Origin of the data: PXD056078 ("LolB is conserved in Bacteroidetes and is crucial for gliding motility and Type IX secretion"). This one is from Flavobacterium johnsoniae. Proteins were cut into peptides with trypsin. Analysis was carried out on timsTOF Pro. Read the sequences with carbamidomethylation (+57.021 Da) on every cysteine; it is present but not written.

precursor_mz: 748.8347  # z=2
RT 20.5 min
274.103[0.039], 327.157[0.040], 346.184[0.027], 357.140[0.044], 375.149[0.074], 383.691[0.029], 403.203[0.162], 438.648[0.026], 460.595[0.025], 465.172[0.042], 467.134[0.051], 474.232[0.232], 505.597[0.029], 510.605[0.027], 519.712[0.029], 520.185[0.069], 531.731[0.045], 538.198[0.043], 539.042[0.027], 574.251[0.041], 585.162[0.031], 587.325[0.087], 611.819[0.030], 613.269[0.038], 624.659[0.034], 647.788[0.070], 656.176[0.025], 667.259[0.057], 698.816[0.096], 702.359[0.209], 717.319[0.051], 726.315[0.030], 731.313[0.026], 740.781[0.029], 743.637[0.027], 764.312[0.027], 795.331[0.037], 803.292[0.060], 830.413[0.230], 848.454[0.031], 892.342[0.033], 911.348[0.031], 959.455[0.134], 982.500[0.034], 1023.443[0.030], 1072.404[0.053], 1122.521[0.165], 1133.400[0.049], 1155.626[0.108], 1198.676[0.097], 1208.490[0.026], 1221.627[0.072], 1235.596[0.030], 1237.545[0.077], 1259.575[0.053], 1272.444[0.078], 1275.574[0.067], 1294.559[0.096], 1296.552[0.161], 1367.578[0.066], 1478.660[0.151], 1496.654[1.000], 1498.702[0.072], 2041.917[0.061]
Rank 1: TTGDYEQDLAGGNR, 0.99
PTMs: none; Mass error: +0.6 ppm; Explained intensity: 51%; Bond coverage: 11 of 13; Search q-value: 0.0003; Residues whose order the peaks leave open: N13-R14
Ion assignments: int. TGD = 274.103 | y3 = 346.184 | b4-H2O = 357.140 | b4 = 375.149 | y4 = 403.203 | y6 = 587.325 | y12 2+ = 647.788 | b6 = 667.259 | y7 = 702.359 | b7 = 795.331 | y8 = 830.413 | b8-H2O = 892.342 | y9 = 959.455 | b9 = 1023.443 | y10 = 1122.521 | b12 = 1208.490 | y11 = 1237.545 | y12 = 1294.559 | precursor = 1496.654